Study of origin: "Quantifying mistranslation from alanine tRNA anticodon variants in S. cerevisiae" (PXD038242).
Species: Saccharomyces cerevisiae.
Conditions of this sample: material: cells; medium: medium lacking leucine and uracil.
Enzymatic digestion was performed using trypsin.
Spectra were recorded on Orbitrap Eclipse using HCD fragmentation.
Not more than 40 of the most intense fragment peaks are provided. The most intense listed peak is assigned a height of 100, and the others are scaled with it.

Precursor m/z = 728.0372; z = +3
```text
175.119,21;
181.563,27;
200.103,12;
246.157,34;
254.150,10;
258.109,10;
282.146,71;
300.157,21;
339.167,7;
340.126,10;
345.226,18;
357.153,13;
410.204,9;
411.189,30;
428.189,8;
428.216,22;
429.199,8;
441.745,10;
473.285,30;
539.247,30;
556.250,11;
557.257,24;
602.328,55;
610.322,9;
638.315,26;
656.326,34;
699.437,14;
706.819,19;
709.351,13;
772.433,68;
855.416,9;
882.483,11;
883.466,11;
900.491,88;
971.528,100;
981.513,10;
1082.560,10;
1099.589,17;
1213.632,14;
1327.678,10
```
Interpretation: EK[+42.0106]EQVAQNNQAQK[+42.0106]EQVAR
Estimated confidence: 90%
Modified residues: acetylation on K2 and acetylation on K13; Formula: C89H148N30O34; Explained intensity: 87%; Cleavages seen: 15 of 17; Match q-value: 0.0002; From protein: Putative ATP-dependent RNA helicase YLR419W (YLR419W, Q06698); Protein positions: 206-223; Species: Saccharomyces cerevisiae
Annotation:
```text
175.119,21 y1;
181.563,27 unknown;
200.103,12 int. AQ;
246.157,34 y2;
254.150,10 unknown;
258.109,10 int. EQ;
282.146,71 b2-H2O;
300.157,21 b2;
339.167,7 unknown;
340.126,10 unknown;
345.226,18 y3;
357.153,13 int. QNN;
410.204,9 unknown;
411.189,30 b3-H2O;
428.189,8 int. AQNN;
428.216,22 b7^2;
429.199,8 b3;
441.745,10 y7-H2O^2;
473.285,30 y4;
539.247,30 b4-H2O;
556.250,11 unknown;
557.257,24 b4;
602.328,55 y5;
610.322,9 unknown;
638.315,26 b5-H2O;
656.326,34 b5;
699.437,14 unknown;
706.819,19 unknown;
709.351,13 b6-H2O;
772.433,68 y6;
855.416,9 b7;
882.483,11 y7-H2O;
883.466,11 y7-NH3;
900.491,88 y7;
971.528,100 y8;
981.513,10 unknown;
1082.560,10 y9-NH3;
1099.589,17 y9;
1213.632,14 y10;
1327.678,10 y11
```